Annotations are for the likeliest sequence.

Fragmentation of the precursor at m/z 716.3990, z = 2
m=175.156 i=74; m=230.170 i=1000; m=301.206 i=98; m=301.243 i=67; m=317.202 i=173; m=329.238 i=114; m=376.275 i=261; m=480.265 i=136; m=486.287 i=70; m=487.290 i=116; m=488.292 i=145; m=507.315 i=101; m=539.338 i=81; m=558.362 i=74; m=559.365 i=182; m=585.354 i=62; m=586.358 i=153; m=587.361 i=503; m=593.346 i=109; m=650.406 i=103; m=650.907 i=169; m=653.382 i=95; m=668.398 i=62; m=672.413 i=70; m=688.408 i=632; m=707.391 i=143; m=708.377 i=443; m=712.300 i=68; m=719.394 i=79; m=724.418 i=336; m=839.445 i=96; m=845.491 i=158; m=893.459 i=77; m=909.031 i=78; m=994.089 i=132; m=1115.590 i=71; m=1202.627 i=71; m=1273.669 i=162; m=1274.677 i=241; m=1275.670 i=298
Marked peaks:
230.170 → tag ion
708.377 → b4
724.418 → y4
376.275 → y1
317.202 → b1
707.391 → p-H2O++
480.265 → b2
593.346 → b3
839.445 → y5
653.382 → y3
539.338 → y2
893.459 → b6
1115.590 → y7
Interpretation: [+229.1629]-SYLDANYK[+229.1629], probability 99%
Modifications: a TMT 6/10/11-plex tag on the N-terminus and a TMT 6/10/11-plex tag on K8
Elemental formula: C60[13C]8H104N12[15N]2O19
Monoisotopic mass: 1430.7811 Da
Precursor mass error: +1.6 ppm
Share of listed intensity explained: 43%
Precursor neutral mass: 1430.783 Da

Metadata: The sample derives from Oceanidesulfovibrio marinus. Digest: trypsin. Fragmentation: HCD; instrument: Q Exactive Plus.